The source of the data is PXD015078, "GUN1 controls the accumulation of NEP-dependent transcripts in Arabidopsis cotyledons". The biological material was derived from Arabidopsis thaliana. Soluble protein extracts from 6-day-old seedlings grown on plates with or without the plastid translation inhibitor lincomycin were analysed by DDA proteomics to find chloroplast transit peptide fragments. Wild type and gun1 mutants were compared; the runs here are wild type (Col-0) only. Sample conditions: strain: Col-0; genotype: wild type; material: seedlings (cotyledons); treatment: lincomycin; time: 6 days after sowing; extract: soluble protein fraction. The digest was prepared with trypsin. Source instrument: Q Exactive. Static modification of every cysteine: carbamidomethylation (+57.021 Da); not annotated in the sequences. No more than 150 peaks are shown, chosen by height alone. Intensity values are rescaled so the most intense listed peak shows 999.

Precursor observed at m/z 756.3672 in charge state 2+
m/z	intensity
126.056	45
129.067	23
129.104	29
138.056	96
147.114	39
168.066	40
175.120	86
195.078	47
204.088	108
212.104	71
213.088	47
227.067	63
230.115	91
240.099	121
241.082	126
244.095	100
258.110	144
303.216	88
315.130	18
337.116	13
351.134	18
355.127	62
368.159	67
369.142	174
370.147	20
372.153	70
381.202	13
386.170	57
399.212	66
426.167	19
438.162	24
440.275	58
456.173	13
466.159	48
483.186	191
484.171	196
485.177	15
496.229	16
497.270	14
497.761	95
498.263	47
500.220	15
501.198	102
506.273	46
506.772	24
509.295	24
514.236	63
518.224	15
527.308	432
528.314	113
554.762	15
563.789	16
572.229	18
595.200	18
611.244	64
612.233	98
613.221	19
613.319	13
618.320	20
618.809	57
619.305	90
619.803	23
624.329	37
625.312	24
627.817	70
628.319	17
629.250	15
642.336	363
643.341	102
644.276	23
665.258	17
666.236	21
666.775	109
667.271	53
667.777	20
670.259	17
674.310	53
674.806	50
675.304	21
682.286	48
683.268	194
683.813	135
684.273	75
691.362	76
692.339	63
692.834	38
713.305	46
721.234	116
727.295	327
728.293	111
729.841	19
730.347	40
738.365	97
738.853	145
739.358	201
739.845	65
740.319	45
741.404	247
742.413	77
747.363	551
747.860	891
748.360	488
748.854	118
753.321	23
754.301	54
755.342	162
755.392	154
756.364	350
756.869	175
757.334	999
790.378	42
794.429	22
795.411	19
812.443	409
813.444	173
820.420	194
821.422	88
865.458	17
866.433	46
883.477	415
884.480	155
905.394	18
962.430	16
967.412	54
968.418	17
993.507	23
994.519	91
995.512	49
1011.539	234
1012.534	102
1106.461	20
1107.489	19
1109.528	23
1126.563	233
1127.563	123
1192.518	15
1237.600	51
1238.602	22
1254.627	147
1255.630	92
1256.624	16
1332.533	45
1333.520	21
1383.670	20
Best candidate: QEQDQAAVDSHRK 99%
Molecular formula: C60H98N22O24
Theoretical neutral mass: 1510.7124 Da
Error: +4.9 ppm
Share of listed intensity explained: 65%
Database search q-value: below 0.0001
Protein match: 3-ketoacyl-CoA thiolase 2, peroxisomal (PED1, Q56WD9)
What each peak is: y1-18 at 129.104 | y1 at 147.114 | a2 at 230.115 | b2-18 at 240.099 | b2-17 at 241.082 | int(QD) at 244.095 | b2 at 258.110 | y2 at 303.216 | int(DQA) at 315.130 | b3-18 at 368.159 | b3-17 at 369.142 | b3-17 M+1 at 370.147 | int(QDQ) at 372.153 | int(SHR) at 381.202 | b3 at 386.170 | y3 at 440.275 | b4-18 at 483.186 | b4-17 at 484.171 | b4-17 M+1 at 485.177 | int(DSHR) at 496.229 | y9-18^2 at 497.270 | y9-17^2 at 497.761 | y9-17^2 M+1 at 498.263 | b4 at 501.198 | y9^2 at 506.273 | y9^2 M+1 at 506.772 | y4-18 at 509.295 | y4 at 527.308 | y4 M+1 at 528.314 | y10^2 at 563.789 | b5-18 at 611.244 | b5-17 at 612.233 | y11-18^2 at 618.809 | y11-17^2 at 619.305 | y11-17^2 M+1 at 619.803 | y5-18 at 624.329 | y5-17 at 625.312 | y11^2 at 627.817 | y11^2 M+1 at 628.319 | y5 at 642.336 | y5 M+1 at 643.341 | b12-18^2 at 674.310 | b12-18^2 M+1 at 674.806 | b12-18^2 M+2 at 675.304 | b6-18 at 682.286 | b6-17 at 683.268 | b6-17 M+1 at 684.273 | y12^2 at 692.339 | y6 at 741.404 | y6 M+1 at 742.413 | parent-18^2 at 747.363 | parent-17^2 at 747.860 | parent-17^2 M+1 at 748.360 | b7-18 at 753.321 | b7-17 at 754.301 | parent^2 at 756.364 | parent^2 M+1 at 756.869 | y7-18 at 794.429 | y7-17 at 795.411 | y7 at 812.443 | y7 M+1 at 813.444 | y8 at 883.477 | y8 M+1 at 884.480 | b9-18 at 967.412 | b9-18 M+1 at 968.418 | y9-17 at 994.519 | y9 at 1011.539 | y9 M+1 at 1012.534 | y10 at 1126.563 | y10 M+1 at 1127.563 | y11-17 at 1237.600 | y11-17 M+1 at 1238.602 | y11 at 1254.627 | y11 M+1 at 1255.630 | y11 M+2 at 1256.624 | y12 at 1383.670